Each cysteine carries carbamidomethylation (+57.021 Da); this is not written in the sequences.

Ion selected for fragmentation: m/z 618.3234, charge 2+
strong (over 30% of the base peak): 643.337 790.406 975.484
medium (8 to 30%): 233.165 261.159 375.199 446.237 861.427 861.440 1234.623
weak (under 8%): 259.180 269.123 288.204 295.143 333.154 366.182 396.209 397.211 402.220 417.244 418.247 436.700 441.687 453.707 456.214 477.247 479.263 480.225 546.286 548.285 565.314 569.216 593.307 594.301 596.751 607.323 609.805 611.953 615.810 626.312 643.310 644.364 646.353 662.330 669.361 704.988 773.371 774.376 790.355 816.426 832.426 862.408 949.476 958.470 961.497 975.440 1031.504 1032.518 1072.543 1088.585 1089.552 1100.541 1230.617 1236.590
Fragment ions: 233.165 a2, 261.159 b2, 288.204 y2, 333.154 internal NAF, 375.199 b3, 417.244 y3, 446.237 b4, 546.286 y4, 565.314 a5, 593.307 b5, 609.805 parent-NH3^2+, 626.312 y5-NH3, 643.337 y5, 773.371 y6-NH3, 774.376 y6-NH3 iso1, 790.406 y6, 861.440 y7, 975.484 y8
Sequence: FLNAFPEEIR (confidence 99%)
Formula: C58H86N14O16; Mass error: -1.9 ppm; Share of listed intensity explained: 67%; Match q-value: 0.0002; Organism: Akkermansia muciniphila; Stretches of unproven order: F1-L2, I9-R10

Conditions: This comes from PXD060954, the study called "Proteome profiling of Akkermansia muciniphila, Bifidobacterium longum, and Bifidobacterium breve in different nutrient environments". Organism(s): Akkermansia muciniphila ATCC BAA-835. The protease used was trypsin. Which instrument? timsTOF Pro.